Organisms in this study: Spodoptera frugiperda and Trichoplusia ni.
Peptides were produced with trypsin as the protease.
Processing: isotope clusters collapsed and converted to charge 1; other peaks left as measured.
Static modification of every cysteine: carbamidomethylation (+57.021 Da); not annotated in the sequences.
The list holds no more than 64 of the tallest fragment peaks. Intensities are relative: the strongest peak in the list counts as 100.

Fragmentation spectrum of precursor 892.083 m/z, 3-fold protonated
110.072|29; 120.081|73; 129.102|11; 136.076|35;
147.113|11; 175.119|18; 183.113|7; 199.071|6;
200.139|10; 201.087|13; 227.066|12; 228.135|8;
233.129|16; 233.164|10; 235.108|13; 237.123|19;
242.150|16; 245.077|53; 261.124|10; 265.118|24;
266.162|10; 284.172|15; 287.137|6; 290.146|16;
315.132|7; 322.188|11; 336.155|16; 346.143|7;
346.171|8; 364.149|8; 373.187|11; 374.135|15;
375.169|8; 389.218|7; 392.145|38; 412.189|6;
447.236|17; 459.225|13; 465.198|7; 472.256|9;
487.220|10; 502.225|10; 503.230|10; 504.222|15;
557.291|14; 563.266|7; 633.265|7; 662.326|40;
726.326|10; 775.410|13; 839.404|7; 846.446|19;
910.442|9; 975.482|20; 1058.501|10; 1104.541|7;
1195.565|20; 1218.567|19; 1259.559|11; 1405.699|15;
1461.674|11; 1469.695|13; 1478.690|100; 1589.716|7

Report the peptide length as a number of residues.
Residue count: 22.

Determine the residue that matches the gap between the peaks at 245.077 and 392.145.
The gap equals 147.068 and corresponds to phenylalanine (F), which has a residue mass of 147.068.

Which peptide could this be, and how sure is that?
EDFLQVTYAEPYNEEAISQYHK
Reliability: high, 99%

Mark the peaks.
110.072 = imm H, 120.081 = imm F, 129.102 = y1-H2O, 136.076 = imm Y, 147.113 = y1, 200.139 = QV-CO internal, 201.087 = AE internal, 227.066 = b2-H2O, 228.135 = QV internal, 233.129 = PY-CO internal, 235.108 = YA internal, 237.123 = TY-CO internal, 242.150 = LQ internal, 245.077 = b2, 261.124 = PY internal, 265.118 = TY internal, 266.162 = y2-H2O, 284.172 = y2, 336.155 = TYA internal, 364.149 = a3, 374.135 = b3-H2O, 389.218 = FLQ internal, 392.145 = b3, 447.236 = y3, 465.198 = TYAE internal, 487.220 = b4-H2O, 662.326 = y5, 775.410 = y6, 846.446 = y7, 975.482 = y8, 1104.541 = y9, 1218.567 = y10, 1461.674 = y12-NH3, 1478.690 = y12, 1589.716 = y13-H2O

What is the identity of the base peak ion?
Assignment for m/z 1478.690: y12, i.e. the last 12 residues (PYNEEAISQYHK), charge 1+.

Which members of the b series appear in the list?
b2 and b3.

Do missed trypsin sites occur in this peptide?
Count: 0.

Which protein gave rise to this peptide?
SFRICE_002777 (SFRICE_002777, A0A2H1WBF0, Spodoptera frugiperda), residues 125 to 146; the same sequence is also encoded elsewhere (other genes: 1).